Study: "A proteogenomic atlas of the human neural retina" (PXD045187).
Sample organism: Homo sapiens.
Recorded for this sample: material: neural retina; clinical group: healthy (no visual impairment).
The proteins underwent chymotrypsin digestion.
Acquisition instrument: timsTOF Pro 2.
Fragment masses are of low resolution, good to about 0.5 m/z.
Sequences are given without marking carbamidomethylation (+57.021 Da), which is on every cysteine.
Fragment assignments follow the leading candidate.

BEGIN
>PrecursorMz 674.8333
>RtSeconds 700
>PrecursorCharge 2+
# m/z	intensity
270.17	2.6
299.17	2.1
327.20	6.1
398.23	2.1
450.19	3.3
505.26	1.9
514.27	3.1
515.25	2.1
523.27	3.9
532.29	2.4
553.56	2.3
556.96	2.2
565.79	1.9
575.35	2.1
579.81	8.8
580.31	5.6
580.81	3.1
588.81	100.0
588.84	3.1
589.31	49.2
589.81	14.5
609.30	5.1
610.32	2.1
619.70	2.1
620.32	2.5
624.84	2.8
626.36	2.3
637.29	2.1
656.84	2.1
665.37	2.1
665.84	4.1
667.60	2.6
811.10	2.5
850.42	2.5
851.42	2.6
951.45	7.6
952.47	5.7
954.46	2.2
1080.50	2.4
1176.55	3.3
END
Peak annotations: 270.17 (b3), 398.23 (b4), 575.35 (y6-NH3), 579.81 (y11-H2O++), 588.81 (y11++), 665.84 (precursor-H2O++), 850.42 (y8), 951.45 (y9), 952.47 (y9 iso1), 1176.55 (y11)
Proposed peptides:
* TAPQTEETGKSSL (prob. 0.99)
Mods: none
Elemental formula: C55H93N15O24
Precursor mass error: +0.2 ppm
Bonds covered: 4 of 12
Source protein: Microtubule-associated protein 1A (MAP1A, P78559)
Position in protein: 855-867
Measured neutral mass: 1347.652 Da